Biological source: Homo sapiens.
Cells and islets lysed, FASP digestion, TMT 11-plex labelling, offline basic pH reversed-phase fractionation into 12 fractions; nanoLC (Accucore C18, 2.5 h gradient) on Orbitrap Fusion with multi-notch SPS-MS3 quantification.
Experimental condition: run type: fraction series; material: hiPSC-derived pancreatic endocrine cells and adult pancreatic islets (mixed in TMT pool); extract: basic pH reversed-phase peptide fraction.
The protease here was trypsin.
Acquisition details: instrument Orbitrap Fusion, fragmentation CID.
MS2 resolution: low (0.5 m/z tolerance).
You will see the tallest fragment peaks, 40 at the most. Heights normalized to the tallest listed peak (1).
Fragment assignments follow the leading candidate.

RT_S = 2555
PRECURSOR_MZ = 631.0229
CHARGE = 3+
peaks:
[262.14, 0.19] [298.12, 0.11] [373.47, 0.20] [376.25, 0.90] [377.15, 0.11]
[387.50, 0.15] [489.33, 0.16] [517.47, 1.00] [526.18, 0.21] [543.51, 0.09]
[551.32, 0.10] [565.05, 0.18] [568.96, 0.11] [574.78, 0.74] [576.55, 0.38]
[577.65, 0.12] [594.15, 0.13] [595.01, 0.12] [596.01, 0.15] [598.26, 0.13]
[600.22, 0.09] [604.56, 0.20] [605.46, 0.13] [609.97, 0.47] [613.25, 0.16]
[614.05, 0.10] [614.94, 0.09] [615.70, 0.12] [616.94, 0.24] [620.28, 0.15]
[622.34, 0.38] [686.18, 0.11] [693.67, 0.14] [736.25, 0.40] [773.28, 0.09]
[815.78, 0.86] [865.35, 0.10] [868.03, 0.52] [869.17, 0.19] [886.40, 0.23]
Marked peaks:
262.14: y2
387.50: b3++
693.67: b9++
815.78: b11++
Matches: {"[+229.1629]-K[+229.1629]SVPSETVVEDSR": "good"}
Modified residues: a TMT 6/10/11-plex tag on the N-terminus and a TMT 6/10/11-plex tag on K1
Chemical formula: C75[13C]8H141N19[15N]2O28
Theoretical neutral mass: 1890.0464 Da
Bonds covered: 3 of 12
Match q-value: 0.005
Source protein: Microtubule-associated protein 2 (MAP2, P11137)
Position in protein: 832-844
Residues whose order the peaks leave open: K1-V3, P4-V9, E10-D11, S12-R13